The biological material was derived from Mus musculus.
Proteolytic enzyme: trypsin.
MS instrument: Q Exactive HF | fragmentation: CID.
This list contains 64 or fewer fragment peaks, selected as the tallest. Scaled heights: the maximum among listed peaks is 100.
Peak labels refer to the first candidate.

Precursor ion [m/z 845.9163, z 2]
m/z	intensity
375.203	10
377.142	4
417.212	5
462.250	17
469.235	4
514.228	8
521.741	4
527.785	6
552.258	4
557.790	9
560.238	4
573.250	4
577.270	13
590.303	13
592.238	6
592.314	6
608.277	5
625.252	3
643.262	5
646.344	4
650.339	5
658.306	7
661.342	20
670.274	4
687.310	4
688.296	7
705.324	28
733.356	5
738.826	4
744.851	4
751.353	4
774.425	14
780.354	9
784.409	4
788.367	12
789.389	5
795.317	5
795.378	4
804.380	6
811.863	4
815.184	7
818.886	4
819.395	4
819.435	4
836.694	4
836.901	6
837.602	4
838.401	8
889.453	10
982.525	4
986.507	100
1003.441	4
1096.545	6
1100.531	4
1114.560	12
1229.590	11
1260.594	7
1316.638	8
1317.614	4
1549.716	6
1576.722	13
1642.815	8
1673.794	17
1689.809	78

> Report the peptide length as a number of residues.
The peptide has 14 residues.

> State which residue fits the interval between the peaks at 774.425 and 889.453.
The spacing comes out at 115.028. That corresponds to aspartate (D), residue mass 115.027.

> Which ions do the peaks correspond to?
y3 +WTR	462.250
y4 +Q	590.303
y5 +A	661.342
y6 +L	774.425
y7 +D	889.453
y8 +P	986.507
y9 +Q	1114.560
y9 2+	557.790
y11 +SD	1316.638
b3 +LNF	375.203
b5 +SD	577.270
b6 +Q	705.324
b11	1229.590
y9-H2O	1096.545
y13-H2O 2+	780.354
b5-NH3	560.238
b6-H2O	687.310
b6-NH3	688.296
prec-H2O 2+	836.901

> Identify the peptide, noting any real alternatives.
* LNFSDQPDLAQWTR 99%

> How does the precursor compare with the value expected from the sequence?
Calc. m/z 845.9128, error +4.1 ppm.

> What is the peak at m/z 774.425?
The peak at m/z 774.425 is assigned to y6, which represents the last 6 residues (LAQWTR), charge 1+.

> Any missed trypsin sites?
No missed sites.